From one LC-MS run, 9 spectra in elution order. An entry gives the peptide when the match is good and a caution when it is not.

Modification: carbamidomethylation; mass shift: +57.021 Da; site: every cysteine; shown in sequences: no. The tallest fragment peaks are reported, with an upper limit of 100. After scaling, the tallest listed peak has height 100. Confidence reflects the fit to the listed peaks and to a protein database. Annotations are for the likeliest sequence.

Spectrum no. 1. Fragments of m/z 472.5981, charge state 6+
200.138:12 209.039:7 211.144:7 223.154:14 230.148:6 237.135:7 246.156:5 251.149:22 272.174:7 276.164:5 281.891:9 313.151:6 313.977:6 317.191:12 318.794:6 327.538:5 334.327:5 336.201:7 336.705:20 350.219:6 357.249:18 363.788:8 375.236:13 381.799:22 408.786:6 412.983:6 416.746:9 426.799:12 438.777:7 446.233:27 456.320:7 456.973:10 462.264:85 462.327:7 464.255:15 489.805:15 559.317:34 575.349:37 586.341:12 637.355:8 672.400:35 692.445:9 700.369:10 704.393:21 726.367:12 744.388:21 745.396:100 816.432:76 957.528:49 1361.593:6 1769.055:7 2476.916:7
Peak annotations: no assignments
Candidate peptides: not identified
Seems to contain ions of: KAWLEAAR, 2+, precursor 472.77. Ions: b(2) 200.138, y(2) 246.156, y(3) 317.191, y(4) 446.233, y(5) 559.317, y(6) 745.396, y(7) 816.432

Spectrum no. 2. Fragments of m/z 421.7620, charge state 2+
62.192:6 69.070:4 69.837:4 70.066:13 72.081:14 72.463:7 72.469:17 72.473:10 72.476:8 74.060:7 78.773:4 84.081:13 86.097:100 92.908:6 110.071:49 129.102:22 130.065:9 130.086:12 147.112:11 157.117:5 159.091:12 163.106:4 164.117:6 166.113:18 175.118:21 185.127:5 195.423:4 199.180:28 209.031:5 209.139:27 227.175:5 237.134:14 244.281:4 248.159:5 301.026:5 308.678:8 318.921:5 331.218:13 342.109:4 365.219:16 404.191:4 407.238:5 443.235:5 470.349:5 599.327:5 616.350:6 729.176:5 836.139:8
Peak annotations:
imm(L/I): 86.097
a(2): 199.180
y(1): 175.118
y(6)++: 365.219
y(2): 331.218
y(5)++: 308.678
y(5): 616.350
y(5)-NH3: 599.327
b(2): 227.175
Candidate peptides: {"ILGIDRR": 0.35}

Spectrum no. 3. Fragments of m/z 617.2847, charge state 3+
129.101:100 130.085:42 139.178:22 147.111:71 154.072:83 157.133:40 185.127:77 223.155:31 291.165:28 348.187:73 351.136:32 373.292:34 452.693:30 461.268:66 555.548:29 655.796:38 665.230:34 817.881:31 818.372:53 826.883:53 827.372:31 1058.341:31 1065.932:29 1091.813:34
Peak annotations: no assignments
Candidate peptides: no peptide assigned

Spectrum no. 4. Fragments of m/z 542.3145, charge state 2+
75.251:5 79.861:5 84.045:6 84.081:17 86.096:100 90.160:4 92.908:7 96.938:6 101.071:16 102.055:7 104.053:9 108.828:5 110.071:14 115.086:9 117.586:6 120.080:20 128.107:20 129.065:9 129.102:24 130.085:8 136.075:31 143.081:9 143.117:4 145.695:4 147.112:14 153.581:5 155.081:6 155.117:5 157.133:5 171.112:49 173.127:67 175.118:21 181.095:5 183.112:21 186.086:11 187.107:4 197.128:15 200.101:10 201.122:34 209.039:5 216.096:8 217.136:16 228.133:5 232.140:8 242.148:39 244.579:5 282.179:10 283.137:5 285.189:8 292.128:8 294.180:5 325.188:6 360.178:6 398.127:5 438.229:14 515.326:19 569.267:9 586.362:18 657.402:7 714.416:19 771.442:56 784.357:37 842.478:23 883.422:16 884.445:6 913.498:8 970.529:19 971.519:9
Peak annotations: no assignments
Candidate peptides: unidentified

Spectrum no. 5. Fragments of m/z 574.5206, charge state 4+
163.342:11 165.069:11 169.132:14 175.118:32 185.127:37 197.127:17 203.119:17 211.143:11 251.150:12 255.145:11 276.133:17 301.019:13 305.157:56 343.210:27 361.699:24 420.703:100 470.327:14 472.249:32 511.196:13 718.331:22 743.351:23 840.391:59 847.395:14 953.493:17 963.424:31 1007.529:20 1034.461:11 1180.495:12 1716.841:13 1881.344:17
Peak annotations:
y(5)++: 305.157
y(4): 472.249
y(1): 175.118
y(3): 343.210
y(6)++: 361.699
y(9): 1007.529
y(2)-NH3: 255.145
Candidate peptides: {"M[Oxidation]QGYFHGTGHGVGLDIHEAPR": 0.90}
Formula: C100H147N31O30S
Error: -5.1 ppm
Matched intensity: 29%
Order not fixed by the main ion series: M1-V12, G13-D15, A19-P20

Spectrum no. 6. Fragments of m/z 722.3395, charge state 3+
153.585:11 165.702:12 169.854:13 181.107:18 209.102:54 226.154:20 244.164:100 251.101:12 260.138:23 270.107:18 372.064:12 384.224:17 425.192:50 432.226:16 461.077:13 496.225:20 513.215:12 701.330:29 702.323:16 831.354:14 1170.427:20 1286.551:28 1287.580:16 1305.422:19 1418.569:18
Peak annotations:
y(2): 244.164
int HA: 209.102
b(3): 425.192
y(7): 701.330
y(12): 1286.551
a(2): 260.138
y(2)-H2O: 226.154
b(4): 496.225
int HA-CO: 181.107
int GPD: 270.107
int PGTK: 384.224
y(4): 432.226
Candidate peptides: {"TWHAPGTKPEDLMGPDGMPK": 0.90}
Formula: C95H145N25O29S2
Error: -5.3 ppm
Matched intensity: 68%
Order not fixed by the main ion series: T1-H3, P5-K8, P9-M13, G14-D16, G17-M18, P19-K20

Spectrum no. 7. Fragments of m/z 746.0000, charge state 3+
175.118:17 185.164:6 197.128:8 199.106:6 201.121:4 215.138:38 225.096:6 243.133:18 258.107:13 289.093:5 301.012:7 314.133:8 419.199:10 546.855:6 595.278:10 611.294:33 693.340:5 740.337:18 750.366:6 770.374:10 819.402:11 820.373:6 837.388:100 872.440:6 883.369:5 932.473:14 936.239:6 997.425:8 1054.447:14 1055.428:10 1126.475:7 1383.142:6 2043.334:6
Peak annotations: no assignments
Candidate peptides: no confident match
Seems to contain ions of: ELIEQHSLCAGCPESMAFR, 3+, precursor 745.67. Ions: y(1) 175.118, b(2) 243.133, y(5) 611.294, y(6) 740.337, y(7) 837.388, y(8) 997.425, y(9) 1054.447

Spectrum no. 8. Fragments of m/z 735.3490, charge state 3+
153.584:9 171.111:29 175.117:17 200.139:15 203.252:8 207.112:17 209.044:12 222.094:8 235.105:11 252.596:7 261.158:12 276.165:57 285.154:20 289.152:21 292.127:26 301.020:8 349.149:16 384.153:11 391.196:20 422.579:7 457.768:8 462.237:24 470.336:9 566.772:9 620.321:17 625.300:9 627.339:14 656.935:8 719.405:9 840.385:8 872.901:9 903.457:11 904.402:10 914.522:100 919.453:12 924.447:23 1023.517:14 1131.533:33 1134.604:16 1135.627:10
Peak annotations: no assignments
Candidate peptides: no confident match
Seems to contain ions of: SFNVVALDYPSMK, 2+, precursor 735.86. Ions: b(3) 349.149, y(4) 462.237, y(5) 625.300, y(8) 924.447, y(9) 1023.517

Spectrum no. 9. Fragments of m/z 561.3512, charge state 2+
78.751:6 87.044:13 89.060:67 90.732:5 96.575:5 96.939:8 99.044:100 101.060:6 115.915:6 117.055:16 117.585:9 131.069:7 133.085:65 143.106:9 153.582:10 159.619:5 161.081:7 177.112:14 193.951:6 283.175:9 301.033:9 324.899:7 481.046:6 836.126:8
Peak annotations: no assignments
Candidate peptides: no confident match

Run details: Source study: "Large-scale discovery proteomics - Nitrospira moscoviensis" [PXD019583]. The sample material stems from Nitrospira moscoviensis. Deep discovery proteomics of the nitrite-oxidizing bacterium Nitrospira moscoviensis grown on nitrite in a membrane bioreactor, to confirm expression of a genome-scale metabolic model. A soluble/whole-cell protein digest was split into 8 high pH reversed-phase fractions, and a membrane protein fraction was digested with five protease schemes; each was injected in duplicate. Proteolytic enzyme: trypsin. Measurements were performed with Q Exactive as the instrument.